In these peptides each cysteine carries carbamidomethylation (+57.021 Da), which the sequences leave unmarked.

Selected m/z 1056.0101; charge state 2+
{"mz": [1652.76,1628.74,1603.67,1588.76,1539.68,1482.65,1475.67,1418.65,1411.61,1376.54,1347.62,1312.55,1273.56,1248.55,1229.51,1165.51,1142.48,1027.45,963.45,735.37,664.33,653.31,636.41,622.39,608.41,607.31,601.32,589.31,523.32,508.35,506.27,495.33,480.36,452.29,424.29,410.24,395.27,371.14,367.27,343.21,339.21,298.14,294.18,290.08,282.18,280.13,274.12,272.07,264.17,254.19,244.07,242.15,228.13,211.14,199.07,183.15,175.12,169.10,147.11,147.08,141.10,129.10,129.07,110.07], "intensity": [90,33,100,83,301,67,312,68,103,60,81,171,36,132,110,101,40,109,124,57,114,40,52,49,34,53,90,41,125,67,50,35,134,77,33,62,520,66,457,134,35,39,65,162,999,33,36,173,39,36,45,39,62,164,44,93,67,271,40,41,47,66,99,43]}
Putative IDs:
1) LPALIGAVM(ox)SDSTGEM(ox)YPAR (very high)
Modified residues: oxidation on M9 and oxidation on M16
Formula: C90H147N23O31S2
Precursor mass error: -0.9 ppm
Intensity explained: 70%
Cleavages seen: 13 of 19
Fragment matches:
ion	m/z
internal-GA	129.07
internal-PA-CO	141.10
internal-PA	169.10
y1	175.12
a2	183.15
b2	211.14
internal-GAV	228.13
internal-IGA	242.15
a3	254.19
b3-H2O	264.17
b3	282.18
y3	343.21
a4	367.27
b4	395.27
internal-PALIG	452.29
a5	480.36
y4	506.27
b5	508.35
internal-PALIGA	523.32
y5-CH4SO	589.31
a7	608.41
b7	636.41
y5	653.31
y9-CH4SO	963.45
y9	1027.45
y10	1142.48
y11-CH4SO	1165.51
y11	1229.51
y12-CH4SO	1312.55
y12	1376.54
y13-CH4SO	1411.61
y14-CH4SO	1482.65
y15-CH4SO	1539.68
y15	1603.67
y16-CH4SO	1652.76

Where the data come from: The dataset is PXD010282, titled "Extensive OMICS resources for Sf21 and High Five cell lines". The study's record names Spodoptera frugiperda and Trichoplusia ni. Experimental condition: strain: Sf21; material: cells; extract: tryptic peptides, high pH reversed-phase prefractionated; method: MaxQuant Andromeda peak list, HCD FTMS. The peptides come from proteins digested with trypsin. Fragments with a clear isotope pattern were recalculated as singly charged ions.